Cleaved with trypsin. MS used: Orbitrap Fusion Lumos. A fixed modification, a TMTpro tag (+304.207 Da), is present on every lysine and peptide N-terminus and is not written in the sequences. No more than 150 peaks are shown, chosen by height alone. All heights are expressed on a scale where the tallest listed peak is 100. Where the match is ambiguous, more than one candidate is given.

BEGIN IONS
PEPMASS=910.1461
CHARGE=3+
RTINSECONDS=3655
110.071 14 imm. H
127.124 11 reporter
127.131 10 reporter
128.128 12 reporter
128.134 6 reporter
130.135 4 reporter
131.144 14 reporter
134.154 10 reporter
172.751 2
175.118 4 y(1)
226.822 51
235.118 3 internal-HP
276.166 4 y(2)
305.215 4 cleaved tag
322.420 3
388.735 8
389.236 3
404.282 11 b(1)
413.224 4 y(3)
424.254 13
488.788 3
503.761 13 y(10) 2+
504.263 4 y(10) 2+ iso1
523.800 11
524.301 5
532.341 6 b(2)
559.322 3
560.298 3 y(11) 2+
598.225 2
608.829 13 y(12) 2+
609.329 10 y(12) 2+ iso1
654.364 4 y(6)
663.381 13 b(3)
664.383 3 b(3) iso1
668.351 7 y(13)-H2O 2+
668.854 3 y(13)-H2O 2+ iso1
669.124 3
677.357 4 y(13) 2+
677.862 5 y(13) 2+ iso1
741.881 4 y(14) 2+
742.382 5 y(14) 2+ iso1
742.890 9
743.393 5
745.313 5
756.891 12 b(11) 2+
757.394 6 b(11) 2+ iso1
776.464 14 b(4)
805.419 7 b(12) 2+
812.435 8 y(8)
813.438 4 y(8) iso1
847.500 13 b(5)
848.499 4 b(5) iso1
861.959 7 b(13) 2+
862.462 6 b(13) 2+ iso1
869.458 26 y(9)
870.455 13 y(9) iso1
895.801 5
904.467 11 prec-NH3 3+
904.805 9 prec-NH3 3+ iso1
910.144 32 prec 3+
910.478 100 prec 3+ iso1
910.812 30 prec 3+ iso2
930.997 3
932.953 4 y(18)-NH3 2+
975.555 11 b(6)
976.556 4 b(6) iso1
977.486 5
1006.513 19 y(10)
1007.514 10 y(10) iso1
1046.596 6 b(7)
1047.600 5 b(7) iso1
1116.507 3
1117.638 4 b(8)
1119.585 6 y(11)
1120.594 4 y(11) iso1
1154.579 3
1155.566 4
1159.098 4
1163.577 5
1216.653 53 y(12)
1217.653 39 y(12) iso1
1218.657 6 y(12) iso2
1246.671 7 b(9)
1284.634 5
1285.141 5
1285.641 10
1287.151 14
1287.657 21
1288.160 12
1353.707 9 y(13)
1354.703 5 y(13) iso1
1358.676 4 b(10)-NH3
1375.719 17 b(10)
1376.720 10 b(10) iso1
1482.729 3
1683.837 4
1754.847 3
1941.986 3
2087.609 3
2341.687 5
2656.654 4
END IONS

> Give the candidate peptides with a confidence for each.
{"VQMLAQAAEEHPLHGGTGIAHTR": 0.99}

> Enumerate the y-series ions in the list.
y1, y2, y3, y6, y8, y9, y10, y11, y12, y13 and y14.

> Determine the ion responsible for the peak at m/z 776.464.
m/z 776.464 is assigned as b(4), that is, the first 4 residues (VQML), charge 1+.

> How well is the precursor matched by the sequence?
Against the calculated m/z of 910.1473, the error is -1.3 ppm.

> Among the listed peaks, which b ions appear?
b1, b2, b3, b4, b5, b6, b7, b8, b9, b10, b11, b12 and b13.